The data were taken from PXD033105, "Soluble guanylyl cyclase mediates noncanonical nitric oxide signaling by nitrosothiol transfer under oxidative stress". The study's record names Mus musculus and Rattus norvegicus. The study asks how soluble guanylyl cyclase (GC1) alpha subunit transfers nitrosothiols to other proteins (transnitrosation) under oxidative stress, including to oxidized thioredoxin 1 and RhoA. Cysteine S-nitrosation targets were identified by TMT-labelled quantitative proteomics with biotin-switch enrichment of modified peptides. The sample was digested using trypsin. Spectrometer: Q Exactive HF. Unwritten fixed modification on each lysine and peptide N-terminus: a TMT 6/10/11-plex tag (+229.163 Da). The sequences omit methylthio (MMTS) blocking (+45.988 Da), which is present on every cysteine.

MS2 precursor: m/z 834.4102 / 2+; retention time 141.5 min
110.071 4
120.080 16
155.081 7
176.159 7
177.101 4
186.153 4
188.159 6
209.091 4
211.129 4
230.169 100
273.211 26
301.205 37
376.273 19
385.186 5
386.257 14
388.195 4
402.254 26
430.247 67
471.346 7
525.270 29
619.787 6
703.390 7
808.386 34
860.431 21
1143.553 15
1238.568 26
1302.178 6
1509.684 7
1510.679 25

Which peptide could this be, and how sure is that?
AEPGFEPADCK
Confidence in the match: 0.99

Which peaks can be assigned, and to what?
230.169 -> intact tag; 430.247 -> b2; 301.205 -> b1; 808.386 -> y5; 525.270 -> y2; 402.254 -> a2; 273.211 -> a1; 1238.568 -> y9; 860.431 -> b6; 376.273 -> y1; 120.080 -> immonium F; 1143.553 -> b9; 155.081 -> PG internal; 619.787 -> y9^2+